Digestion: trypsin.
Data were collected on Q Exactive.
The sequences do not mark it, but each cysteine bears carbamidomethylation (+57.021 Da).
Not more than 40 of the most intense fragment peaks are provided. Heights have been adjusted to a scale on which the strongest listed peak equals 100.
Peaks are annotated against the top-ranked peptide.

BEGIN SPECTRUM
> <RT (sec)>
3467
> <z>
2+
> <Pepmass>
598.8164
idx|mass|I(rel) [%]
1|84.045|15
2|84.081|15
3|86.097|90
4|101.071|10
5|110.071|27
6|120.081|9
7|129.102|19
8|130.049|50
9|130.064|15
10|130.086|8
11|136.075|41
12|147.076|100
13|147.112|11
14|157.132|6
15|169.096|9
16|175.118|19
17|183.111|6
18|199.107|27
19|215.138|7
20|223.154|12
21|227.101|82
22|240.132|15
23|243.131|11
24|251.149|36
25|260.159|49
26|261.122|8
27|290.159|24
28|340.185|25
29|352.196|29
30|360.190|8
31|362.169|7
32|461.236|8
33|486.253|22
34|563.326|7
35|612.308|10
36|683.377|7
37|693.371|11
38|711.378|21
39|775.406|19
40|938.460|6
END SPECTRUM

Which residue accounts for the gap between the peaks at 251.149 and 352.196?
Here the gap is 101.047, a match for threonine (T) with its residue mass of 101.048.

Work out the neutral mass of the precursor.
From (m/z − 1.00728) × 2 we get 1195.618 Da.

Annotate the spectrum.
y1 147.076, y2 260.159, y4 486.253, b2 251.149, b3 352.196, b5 612.308, b6 711.378, y1-NH3 130.049, y2-NH3 243.131, b6-H2O 693.371, a2 223.154, int(TP) 199.107, int(LT) 215.138, int(PE) 227.101, int(PY) 261.122, int(PEL) 340.185, int(PYV) 360.190, int(TPY) 362.169, int(TPYV) 461.236, imm. E-H2O 84.045, imm. L/I 86.097, imm. Q 101.071, imm. H 110.071, imm. Y 136.075

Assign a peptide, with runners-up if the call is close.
{"HLTPYVPELQ": "almost certain, 99%"}

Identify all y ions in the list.
y1, y2 and y4.

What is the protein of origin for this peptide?
Putative Phosphotransferase (NITMOv2_3741, A0A0K2GHM3), residues 358 to 367.